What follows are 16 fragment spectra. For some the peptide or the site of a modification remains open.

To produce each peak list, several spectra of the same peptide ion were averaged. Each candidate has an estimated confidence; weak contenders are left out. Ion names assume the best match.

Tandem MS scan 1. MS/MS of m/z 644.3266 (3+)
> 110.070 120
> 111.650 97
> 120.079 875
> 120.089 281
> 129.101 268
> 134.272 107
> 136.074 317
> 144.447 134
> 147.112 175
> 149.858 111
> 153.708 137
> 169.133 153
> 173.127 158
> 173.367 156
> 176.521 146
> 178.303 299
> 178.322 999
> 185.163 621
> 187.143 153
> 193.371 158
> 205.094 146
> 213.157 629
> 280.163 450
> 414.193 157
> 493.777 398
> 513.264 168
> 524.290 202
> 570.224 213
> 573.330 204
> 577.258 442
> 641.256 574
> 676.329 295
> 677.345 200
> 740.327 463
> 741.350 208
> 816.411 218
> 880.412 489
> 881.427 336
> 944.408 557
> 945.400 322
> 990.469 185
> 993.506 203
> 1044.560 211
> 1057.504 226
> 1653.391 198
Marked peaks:
y1	147.112
y4	570.224
y5	641.256
y6	740.327
y8	944.408
y9	1057.504
b2	213.157
b5	573.330
b10	1044.560
y1-H2O	129.101
y5-CH4SO	577.258
y6-CH4SO	676.329
y8-CH4SO	880.412
y9-CH4SO	993.506
a2	185.163
immonium F	120.079
y8-CH4SO isotope	881.427
y8 isotope	945.400
Plausible peptides:
* IVVFNN[Deamidated]SVLGFVAM[Oxidation]EM[Oxidation]K 70%
* IVVFN[Deamidated]NSVLGFVAM[Oxidation]EM[Oxidation]K 25%
The fragments leave the site open.
Protein match: Pyruvate dehydrogenase [ubiquinone] (poxB, P07003) | Protein positions: 455-471

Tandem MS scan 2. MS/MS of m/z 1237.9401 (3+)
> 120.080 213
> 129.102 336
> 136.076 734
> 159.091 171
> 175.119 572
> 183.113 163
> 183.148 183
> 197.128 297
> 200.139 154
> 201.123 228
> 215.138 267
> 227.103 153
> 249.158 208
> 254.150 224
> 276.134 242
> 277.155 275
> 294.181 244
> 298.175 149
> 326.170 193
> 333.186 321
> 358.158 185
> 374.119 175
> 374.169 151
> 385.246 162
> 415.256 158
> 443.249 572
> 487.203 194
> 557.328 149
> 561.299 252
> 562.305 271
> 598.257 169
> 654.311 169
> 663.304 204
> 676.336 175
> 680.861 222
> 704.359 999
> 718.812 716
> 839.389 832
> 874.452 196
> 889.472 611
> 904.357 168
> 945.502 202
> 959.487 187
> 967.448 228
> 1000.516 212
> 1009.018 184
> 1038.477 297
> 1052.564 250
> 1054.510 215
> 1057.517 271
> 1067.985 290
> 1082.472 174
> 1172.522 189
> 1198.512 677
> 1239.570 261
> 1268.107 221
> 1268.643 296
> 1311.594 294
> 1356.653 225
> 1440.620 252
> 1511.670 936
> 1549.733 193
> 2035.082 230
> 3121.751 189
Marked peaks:
y1	175.119
y3	333.186
y5	561.299
y6	676.336
y7	839.389
y8	967.448
y9	1038.477
y10	1198.512
y11	1311.594
y12	1440.620
y13	1511.670
b2	215.138
b4	443.249
b2-H2O	197.128
b3-H2O	326.170
a4	415.256
int(PTV)	298.175
immonium Y	136.076
Plausible peptides:
* ITEVILATNPTVEGEATANYIAELC[Carbamidomethyl]AQYDVEASR 90%
Protein match: Recombination protein RecR (recR, P0A7H6) | Protein positions: 137-170 | Order not shown by the fragments: I1-T2, E3-V4, I5-I21, V30-E31, A32-S33

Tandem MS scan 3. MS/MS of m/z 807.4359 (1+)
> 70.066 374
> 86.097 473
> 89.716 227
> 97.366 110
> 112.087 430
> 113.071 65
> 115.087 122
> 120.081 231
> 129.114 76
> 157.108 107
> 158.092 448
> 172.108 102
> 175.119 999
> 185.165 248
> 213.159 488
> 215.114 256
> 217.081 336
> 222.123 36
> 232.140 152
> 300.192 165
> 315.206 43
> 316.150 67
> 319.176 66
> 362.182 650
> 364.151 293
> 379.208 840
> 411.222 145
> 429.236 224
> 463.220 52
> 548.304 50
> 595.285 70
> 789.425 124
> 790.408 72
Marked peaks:
y1	175.119
y2	232.140
y3	379.208
y5	595.285
b2	213.159
b3	300.192
b4	429.236
y1-H2O	157.108
b4-H2O	411.222
a2	185.165
precursor-H2O	789.425
precursor-NH3	790.408
int(SE)	217.081
int(VSE)	316.150
int(SEF)	364.151
int(VSEF)	463.220
immonium L/I	86.097
immonium R-NH3	112.087
immonium F	120.081
immonium R	129.114
Plausible peptides:
* IVSEFGR 99%
Protein match: Small ribosomal subunit protein uS15 (rpsO, P0ADZ4) | Protein positions: 11-17 | Order not shown by the fragments: I1-V2

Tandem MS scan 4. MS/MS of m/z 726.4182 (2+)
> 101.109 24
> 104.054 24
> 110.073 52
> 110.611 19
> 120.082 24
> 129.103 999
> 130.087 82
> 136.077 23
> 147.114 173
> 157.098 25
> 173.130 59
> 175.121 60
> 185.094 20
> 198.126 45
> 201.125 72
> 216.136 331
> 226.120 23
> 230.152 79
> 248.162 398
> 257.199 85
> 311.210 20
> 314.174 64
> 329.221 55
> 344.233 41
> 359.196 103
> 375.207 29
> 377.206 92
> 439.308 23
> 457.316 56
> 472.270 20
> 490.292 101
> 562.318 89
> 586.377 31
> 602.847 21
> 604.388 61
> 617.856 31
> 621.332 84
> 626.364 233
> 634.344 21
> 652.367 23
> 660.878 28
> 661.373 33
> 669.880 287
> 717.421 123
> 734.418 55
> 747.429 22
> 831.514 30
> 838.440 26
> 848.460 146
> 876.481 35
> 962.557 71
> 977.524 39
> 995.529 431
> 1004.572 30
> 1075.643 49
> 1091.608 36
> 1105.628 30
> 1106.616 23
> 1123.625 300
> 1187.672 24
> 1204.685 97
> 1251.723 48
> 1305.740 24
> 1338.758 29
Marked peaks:
y1	147.114
y2	248.162
y3	377.206
y4	490.292
y5	621.332
y6	734.418
y7	848.460
y8	995.529
y9	1123.625
y9^2+	562.318
y10	1251.723
y10^2+	626.364
y11	1338.758
y11^2+	669.880
b2	201.125
b3	329.221
b4	457.316
b5	604.388
b7	831.514
b8	962.557
b9	1075.643
b10	1204.685
b10^2+	602.847
b11	1305.740
y1-H2O	129.103
y1-NH3	130.087
y2-H2O	230.152
y3-H2O	359.196
y8-H2O	977.524
y10-NH3^2+	617.856
y11-H2O^2+	660.878
y11-NH3^2+	661.373
b3-H2O	311.210
b4-H2O	439.308
b5-H2O	586.377
a2	173.130
precursor-H2O^2+	717.421
int(SK-H2O)	198.126
int(SK)	216.136
int(KK)	257.199
int(SKK)	344.233
int(FNL)	375.207
immonium K	101.109
immonium M	104.054
immonium F	120.082
Plausible peptides:
* ISKKFNLMLETK 99%
Protein match: Dihydrolipoyl dehydrogenase (lpdA, P0A9P0) | Protein positions: 226-237 | Order not shown by the fragments: none

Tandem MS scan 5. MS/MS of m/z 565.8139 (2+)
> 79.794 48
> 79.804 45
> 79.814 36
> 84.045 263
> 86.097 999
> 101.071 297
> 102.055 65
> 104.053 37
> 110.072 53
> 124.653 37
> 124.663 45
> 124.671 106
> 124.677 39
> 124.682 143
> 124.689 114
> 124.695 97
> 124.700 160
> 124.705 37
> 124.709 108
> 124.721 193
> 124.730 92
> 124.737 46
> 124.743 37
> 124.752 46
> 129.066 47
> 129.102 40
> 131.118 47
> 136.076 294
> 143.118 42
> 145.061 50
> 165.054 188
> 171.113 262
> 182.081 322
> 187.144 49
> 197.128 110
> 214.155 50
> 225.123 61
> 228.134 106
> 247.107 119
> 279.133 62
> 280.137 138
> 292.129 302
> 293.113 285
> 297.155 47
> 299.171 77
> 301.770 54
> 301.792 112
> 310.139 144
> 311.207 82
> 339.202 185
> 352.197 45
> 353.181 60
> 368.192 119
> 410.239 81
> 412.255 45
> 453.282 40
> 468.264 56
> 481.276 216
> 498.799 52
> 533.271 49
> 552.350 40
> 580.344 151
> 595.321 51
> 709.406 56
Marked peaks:
y1	182.081
y2	310.139
b2	171.113
b4	339.202
b5	410.239
b6	481.276
b7	580.344
y2-H2O	292.129
y2-NH3	293.113
y4-H2O	533.271
a2	143.118
a3	214.155
a4	311.207
a6	453.282
a7	552.350
int(GA)	129.066
int(VQ)	228.134
int(GAPA)	297.155
int(AVQ)	299.171
int(AVQI)	412.255
immonium Q-NH3	84.045
immonium L/I	86.097
immonium Q	101.071
immonium Y	136.076
Plausible peptides:
* IGAPAAVQIQY 99%
Protein match: Cytoskeleton protein RodZ (rodZ, P27434) | Protein positions: 298-308 | Order not shown by the fragments: I1-G2, A3-P4, Q8-I9

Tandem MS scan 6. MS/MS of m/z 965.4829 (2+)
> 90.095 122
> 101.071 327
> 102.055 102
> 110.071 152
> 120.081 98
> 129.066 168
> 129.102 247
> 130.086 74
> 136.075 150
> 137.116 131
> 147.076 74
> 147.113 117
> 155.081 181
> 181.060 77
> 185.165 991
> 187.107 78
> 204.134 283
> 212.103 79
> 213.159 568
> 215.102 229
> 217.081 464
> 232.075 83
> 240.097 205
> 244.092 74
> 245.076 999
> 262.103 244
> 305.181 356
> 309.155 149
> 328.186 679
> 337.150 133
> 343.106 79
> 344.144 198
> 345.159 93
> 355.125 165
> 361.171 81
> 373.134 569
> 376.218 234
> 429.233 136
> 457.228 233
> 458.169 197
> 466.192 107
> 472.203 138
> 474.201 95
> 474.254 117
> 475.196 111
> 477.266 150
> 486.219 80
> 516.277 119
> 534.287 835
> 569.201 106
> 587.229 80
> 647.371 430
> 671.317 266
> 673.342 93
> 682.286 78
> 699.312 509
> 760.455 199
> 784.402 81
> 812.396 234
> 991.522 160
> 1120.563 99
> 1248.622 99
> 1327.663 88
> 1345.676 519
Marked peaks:
y1	147.113
y2	204.134
y3	305.181
y4	376.218
y5	477.266
y6	534.287
y7	647.371
y8	760.455
y10	991.522
y11	1120.563
y13	1248.622
y14	1345.676
y14^2+	673.342
b2	213.159
b3	328.186
b4	457.228
y1-H2O	129.102
y1-NH3	130.086
y2-NH3	187.107
y6-H2O	516.277
y14-H2O	1327.663
a2	185.165
a4	429.233
int(GA)	129.066
int(PG)	155.081
int(VD)	215.102
int(DE-CO)	217.081
int(CQ)	232.075
int(DE)	245.076
int(VDE)	344.144
int(CQL)	345.159
int(DEQ-H2O)	355.125
int(DEQ)	373.134
int(PGAEC)	458.169
int(VDEQ)	472.203
int(ECQL)	474.201
immonium Q	101.071
immonium E	102.055
Plausible peptides:
* IVDEQPGAECQLIGTATGK 99%
Protein match: Uncharacterized protein YjeI (yjeI, P0AF70) | Protein positions: 34-52 | Order not shown by the fragments: I1-V2, G7-A8, C10-Q11

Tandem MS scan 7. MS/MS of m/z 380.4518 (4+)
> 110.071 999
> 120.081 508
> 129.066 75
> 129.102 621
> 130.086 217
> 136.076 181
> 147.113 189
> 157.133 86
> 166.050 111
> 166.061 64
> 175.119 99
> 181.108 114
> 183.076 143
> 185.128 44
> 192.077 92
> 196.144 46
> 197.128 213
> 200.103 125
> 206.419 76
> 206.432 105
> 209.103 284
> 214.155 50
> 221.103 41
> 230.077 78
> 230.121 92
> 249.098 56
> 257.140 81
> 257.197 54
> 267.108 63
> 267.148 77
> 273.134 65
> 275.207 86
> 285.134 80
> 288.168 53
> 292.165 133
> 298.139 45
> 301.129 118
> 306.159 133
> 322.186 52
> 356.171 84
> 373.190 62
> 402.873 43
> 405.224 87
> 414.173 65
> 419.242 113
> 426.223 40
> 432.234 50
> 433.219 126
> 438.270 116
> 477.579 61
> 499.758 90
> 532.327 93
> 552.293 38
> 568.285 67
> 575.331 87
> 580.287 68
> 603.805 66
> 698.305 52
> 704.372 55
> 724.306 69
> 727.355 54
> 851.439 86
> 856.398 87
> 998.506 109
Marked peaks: none made
Plausible peptides: no reliable match

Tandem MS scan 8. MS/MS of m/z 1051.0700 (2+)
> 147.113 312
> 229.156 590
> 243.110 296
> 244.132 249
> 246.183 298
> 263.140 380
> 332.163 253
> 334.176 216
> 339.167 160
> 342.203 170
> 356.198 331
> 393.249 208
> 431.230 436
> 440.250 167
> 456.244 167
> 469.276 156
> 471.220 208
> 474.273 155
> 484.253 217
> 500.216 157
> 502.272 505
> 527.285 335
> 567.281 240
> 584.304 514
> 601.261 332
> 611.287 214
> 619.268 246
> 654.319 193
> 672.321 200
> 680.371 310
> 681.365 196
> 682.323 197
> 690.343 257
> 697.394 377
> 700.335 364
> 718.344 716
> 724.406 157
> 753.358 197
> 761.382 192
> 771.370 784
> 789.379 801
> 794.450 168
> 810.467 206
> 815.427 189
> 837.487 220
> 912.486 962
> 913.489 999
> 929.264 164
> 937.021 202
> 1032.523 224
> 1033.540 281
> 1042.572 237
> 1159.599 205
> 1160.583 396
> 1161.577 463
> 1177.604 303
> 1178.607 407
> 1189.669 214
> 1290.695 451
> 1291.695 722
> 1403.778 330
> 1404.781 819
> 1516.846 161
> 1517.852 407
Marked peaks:
y1	147.113
y2	246.183
y3	393.249
y7	815.427
y8	912.486
y10	1178.607
y11	1291.695
y12	1404.781
y13	1517.852
y16^2+	937.021
b3	342.203
b4	456.244
b5	584.304
b6	697.394
b7	810.467
b10	1189.669
y2-NH3	229.156
y9-NH3	1032.523
y10-H2O	1160.583
y10-NH3	1161.577
b5-NH3	567.281
b6-NH3	680.371
precursor-NH3^2+	1042.572
int(NQ)	243.110
int(LNQ)	356.198
int(LNQL)	469.276
int(DLNQ)	471.220
b6-NH3 isotope	681.365
y8 isotope	913.489
y9-NH3 isotope	1033.540
Plausible peptides:
* IDLNQLLIQ[Deamidated]HPSATYFVK 95%
Protein match: Protein UmuD (umuD, P0AG11) | Protein positions: 38-55 | Order not shown by the fragments: I1-D2, Q9-H10, S12-Y15

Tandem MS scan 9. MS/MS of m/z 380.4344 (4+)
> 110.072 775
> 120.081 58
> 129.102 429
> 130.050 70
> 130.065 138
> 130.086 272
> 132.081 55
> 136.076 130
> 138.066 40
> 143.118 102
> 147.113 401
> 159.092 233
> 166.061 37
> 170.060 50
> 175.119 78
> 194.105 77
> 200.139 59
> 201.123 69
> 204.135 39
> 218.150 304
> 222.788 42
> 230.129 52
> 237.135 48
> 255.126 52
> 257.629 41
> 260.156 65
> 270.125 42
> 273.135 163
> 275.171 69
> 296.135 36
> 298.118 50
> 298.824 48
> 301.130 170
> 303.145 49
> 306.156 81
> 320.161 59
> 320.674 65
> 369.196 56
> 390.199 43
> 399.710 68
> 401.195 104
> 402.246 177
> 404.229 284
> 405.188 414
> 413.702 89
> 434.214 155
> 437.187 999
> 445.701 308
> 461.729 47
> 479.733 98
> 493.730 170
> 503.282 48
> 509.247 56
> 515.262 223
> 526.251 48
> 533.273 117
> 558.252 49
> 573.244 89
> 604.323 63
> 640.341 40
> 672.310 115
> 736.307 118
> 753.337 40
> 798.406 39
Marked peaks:
y1	147.113
y2	218.150
y3	404.229
y4	533.273
b2	301.130
b4^2+	257.629
b5^2+	306.156
b7^2+	437.187
b8^2+	493.730
b9^2+	558.252
y1-H2O	129.102
y1-NH3	130.086
y2-H2O	200.139
y2-NH3	201.123
y3-NH3^2+	194.105
y4-H2O	515.262
a2	273.135
int(RPM[Oxidation])	401.195
immonium H	110.072
immonium Y	136.076
immonium W	159.092
Plausible peptides:
* HYGRPM[Oxidation]DIEWAK 99%
Protein match: Phosphoenolpyruvate synthase (ppsA, P23538) | Protein positions: 312-323 | Order not shown by the fragments: H1-Y2, G3-R4, M6-D7

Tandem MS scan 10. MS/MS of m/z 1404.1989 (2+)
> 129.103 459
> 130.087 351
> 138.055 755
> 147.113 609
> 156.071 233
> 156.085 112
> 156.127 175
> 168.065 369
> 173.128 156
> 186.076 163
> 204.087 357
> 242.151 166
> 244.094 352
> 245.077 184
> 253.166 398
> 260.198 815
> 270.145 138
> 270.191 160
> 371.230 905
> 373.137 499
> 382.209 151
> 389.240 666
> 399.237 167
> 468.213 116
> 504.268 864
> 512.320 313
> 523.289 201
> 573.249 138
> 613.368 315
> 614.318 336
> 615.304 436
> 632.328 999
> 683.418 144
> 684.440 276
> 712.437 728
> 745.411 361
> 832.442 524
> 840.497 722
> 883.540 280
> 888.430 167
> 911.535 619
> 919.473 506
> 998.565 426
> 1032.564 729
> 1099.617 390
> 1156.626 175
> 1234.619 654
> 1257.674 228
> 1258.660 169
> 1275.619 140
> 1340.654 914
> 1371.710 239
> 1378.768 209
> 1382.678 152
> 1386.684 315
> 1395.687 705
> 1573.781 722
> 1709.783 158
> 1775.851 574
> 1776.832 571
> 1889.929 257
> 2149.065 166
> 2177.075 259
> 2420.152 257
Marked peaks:
y1	147.113
y2	260.198
y3	389.240
y4	504.268
y5	632.328
y6	745.411
y7	832.442
y8	919.473
y9	1032.564
y11	1234.619
b2	270.191
b3	399.237
b4	512.320
b5	613.368
b6	712.437
b7	840.497
b8	911.535
b9	998.565
b10	1099.617
b11	1156.626
b12	1257.674
b13	1371.710
b15	1573.781
b17	1775.851
b17^2+	888.430
y1-H2O	129.103
y1-NH3	130.087
y3-H2O	371.230
y5-H2O	614.318
y5-NH3	615.304
b2-NH3	253.166
b3-NH3	382.209
a6	684.440
a8	883.540
precursor-NH3^2+	1395.687
int(IQ)	242.151
int(QD)	244.094
int(DE)	245.077
int(QDE)	373.137
b12 isotope	1258.660
b17 isotope	1776.832
Plausible peptides:
* IRELTVQASTGTNSDSDLSSIQDEIK 99%
Order not shown by the fragments: I1-R2, S14-D15, S16-D17

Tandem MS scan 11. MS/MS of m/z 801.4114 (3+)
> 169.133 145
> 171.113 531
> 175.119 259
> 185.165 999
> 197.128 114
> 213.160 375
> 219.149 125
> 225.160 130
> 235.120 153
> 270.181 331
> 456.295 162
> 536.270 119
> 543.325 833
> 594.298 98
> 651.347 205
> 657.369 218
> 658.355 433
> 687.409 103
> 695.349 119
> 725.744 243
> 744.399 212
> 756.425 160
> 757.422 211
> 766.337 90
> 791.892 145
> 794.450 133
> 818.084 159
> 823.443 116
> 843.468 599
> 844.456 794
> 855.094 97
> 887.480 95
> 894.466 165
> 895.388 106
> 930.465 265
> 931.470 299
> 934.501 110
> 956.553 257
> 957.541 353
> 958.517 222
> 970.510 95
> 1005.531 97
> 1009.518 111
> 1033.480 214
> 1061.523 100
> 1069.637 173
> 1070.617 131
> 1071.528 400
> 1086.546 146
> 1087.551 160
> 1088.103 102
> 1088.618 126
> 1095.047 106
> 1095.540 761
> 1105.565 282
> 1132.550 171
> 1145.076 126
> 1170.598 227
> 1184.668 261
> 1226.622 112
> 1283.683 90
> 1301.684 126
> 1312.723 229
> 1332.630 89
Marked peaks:
y1	175.119
y4	456.295
y5	543.325
y6	658.355
y7	757.422
y8	844.456
y9	957.541
y10	1070.617
y11	1184.668
y12	1312.723
y14^2+	794.450
y16^2+	887.480
y18^2+	1009.518
y20^2+	1095.540
y21^2+	1145.076
b2	213.160
b3	270.181
b17^2+	930.465
y20-H2O^2+	1086.546
b21-H2O^2+	1105.565
a2	185.165
Plausible peptides:
* IVGDDEADFKQNLISVN[Deamidated]SPIAR 98%
Protein match: Transcription elongation factor GreA (greA, P0A6W5) | Protein positions: 107-128 | Order not shown by the fragments: D5-E6, A7-D8, F9-K10, P19-A21

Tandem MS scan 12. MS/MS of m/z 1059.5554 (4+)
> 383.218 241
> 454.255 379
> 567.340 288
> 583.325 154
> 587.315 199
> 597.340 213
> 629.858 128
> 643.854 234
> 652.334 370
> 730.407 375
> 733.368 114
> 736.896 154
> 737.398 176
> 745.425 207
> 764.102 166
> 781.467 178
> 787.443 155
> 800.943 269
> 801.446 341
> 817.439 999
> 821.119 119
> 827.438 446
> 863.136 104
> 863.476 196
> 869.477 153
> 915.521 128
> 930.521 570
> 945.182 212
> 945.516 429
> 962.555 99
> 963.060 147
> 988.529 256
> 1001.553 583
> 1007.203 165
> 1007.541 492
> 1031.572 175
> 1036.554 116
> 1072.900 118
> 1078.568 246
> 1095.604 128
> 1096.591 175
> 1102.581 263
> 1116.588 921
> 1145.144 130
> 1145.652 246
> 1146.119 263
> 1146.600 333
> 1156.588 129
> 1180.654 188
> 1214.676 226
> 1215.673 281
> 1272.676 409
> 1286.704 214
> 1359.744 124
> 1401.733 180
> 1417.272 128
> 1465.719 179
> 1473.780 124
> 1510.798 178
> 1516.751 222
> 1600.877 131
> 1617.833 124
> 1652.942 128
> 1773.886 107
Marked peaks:
y3	383.218
y4	454.255
y5	567.340
y6	730.407
y7	817.439
y8	930.521
y9	1001.553
y10	1116.588
y11	1215.673
y12	1272.676
y13	1401.733
y14	1516.751
y17	1773.886
b12	1473.780
b12^2+	737.398
b13^2+	801.446
b16^2+	963.060
b17^2+	1031.572
b19^2+	1145.652
b19^3+	764.102
b23^3+	869.477
b25^3+	945.516
b26^3+	988.529
b27^2+	1510.798
b27^3+	1007.541
b29^2+	1617.833
b30^3+	1102.581
y21-H2O^2+	1078.568
b10-H2O	1156.588
Plausible peptides:
* ITLVDRN[Deamidated]HSHLWKPLLHEVATGSLDEGVDALSYLAHAR 99%
Protein match: Type II NADH:quinone oxidoreductase (ndh, P00393) | Protein positions: 36-73 | Order not shown by the fragments: I1-W12, P14-L16, E18-V19, A20-T21, G22-S23, H36-R38

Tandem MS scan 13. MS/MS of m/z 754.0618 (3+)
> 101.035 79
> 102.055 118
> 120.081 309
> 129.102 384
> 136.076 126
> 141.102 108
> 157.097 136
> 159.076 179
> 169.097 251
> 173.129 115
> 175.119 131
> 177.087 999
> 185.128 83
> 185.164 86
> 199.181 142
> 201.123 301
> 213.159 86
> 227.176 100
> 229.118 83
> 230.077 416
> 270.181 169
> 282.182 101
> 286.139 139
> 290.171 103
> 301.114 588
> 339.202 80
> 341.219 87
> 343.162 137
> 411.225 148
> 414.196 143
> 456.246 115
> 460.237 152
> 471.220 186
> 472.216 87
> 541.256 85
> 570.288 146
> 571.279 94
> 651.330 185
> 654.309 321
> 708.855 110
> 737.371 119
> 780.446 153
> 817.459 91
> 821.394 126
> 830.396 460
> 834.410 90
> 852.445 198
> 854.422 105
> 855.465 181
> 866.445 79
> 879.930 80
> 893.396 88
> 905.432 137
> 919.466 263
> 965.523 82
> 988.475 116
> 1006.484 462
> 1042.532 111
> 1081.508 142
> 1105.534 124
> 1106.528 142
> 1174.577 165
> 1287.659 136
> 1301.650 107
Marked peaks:
y2	177.087
y3	290.171
b9	905.432
b10	1006.484
b12	1174.577
b13	1287.659
b14^2+	708.855
b15^2+	737.371
b17^2+	830.396
b18^2+	879.930
y2-H2O	159.076
b3-NH3	282.182
b3-H2O^2+	141.102
b10-H2O	988.475
b17-H2O^2+	821.394
int(ADV)	286.139
int(GADV)	343.162
int(PALE)	411.225
immonium E	102.055
immonium F	120.081
Plausible peptides:
* IKGFSGEDATPALEGADVVLISA 99%
Protein match: Malate dehydrogenase (mdh, P61889) | Protein positions: 55-77 | Order not shown by the fragments: I1-A9, P11-A12, A16-D17, V19-L20, S22-A23

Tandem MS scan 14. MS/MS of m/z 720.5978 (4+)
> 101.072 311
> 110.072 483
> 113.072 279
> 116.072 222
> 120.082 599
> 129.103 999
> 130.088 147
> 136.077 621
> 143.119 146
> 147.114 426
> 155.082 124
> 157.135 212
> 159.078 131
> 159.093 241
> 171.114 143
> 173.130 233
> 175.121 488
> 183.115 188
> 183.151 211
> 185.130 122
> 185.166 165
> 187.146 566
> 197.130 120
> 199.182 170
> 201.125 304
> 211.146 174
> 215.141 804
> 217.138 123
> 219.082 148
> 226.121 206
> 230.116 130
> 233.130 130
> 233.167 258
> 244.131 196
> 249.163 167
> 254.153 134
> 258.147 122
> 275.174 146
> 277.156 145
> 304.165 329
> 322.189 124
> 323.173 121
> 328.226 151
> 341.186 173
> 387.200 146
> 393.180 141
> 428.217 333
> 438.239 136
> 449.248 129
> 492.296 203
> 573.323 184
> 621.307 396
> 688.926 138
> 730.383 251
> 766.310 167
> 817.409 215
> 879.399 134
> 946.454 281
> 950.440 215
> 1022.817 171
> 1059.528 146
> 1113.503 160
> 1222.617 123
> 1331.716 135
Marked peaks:
y1	175.121
y2	304.165
y6	730.383
y7	817.409
y8	946.454
y9	1059.528
y10	1222.617
b2	201.125
b2-H2O	183.115
b3-H2O	254.153
a2	173.130
immonium H	110.072
immonium F	120.082
immonium Y	136.077
Plausible peptides:
* ISALSDNGEHFSAKAEYLESPTIDER 90%
Protein match: Lon protease (lon, P0A9M0) | Protein positions: 100-125 | Order not shown by the fragments: I1-S2, A3-E16, P21-D24

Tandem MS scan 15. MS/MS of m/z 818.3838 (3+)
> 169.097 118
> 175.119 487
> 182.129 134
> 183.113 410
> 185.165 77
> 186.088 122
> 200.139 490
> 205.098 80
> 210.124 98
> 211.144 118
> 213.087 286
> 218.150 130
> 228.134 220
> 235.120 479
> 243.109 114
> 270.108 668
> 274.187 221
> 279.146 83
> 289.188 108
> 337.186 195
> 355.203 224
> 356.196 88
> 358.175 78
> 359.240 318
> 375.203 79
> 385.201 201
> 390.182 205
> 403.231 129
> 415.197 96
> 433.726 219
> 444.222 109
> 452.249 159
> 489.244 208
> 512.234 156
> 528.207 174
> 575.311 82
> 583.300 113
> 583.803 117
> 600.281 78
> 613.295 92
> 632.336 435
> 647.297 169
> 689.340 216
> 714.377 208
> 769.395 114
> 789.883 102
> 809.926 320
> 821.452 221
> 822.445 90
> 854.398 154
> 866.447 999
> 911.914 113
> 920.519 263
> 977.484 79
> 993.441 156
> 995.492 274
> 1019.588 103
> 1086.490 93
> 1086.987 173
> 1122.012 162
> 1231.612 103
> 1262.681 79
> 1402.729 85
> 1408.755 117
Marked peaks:
y1	175.119
y2	274.187
y3	403.231
y5	647.297
y14^2+	789.883
y15^2+	854.398
y16^2+	911.914
y17^2+	993.441
y18^2+	1086.490
y19^2+	1122.012
b2	211.144
y18^2+ isotope	1086.987
Plausible peptides:
* IPAWYDEAGNVYVGRN[Deamidated]EDEVR 75%
* IPAWYDEAGN[Deamidated]VYVGRNEDEVR 20%
The fragments leave the site open.
Protein match: Valine--tRNA ligase (valS, P07118) | Protein positions: 435-455

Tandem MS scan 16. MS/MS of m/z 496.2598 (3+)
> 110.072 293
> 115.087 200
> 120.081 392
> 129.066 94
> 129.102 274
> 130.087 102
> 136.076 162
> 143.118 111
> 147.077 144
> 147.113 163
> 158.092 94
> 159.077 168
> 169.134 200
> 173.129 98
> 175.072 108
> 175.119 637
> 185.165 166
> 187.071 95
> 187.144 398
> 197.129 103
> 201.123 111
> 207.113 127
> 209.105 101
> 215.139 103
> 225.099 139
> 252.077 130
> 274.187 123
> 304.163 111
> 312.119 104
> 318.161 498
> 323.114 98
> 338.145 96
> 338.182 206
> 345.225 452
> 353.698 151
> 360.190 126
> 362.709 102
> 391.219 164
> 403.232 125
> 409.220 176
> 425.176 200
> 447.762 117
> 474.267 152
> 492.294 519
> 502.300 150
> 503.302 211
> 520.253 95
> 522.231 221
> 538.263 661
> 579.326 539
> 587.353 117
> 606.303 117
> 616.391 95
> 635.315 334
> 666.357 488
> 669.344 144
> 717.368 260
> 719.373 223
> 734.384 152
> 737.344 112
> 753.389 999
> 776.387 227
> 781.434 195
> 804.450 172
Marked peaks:
y1	175.119
y2	274.187
y3	345.225
y4	492.294
y5	579.326
y6	666.357
y7	753.389
b2	201.123
b3	338.182
b4	409.220
b5	538.263
b6	635.315
b6^2+	318.161
b7	734.384
y1-NH3	158.092
b5-H2O	520.253
a2	173.129
int(SS-CO)	147.077
int(PV-CO)	169.134
int(SS)	175.072
int(PV)	197.129
int(HA)	209.105
int(SH)	225.099
int(HAE)	338.145
int(SHAE)	425.176
immonium H	110.072
immonium F	120.081
Plausible peptides:
* ISHAEPVSSSFAVR 99%
Protein match: Aspartate carbamoyltransferase regulatory chain (pyrI, P0A7F3) | Protein positions: 115-128 | Order not shown by the fragments: I1-S2

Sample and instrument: Origin (species): Escherichia coli. Which fragmentation method? HCD.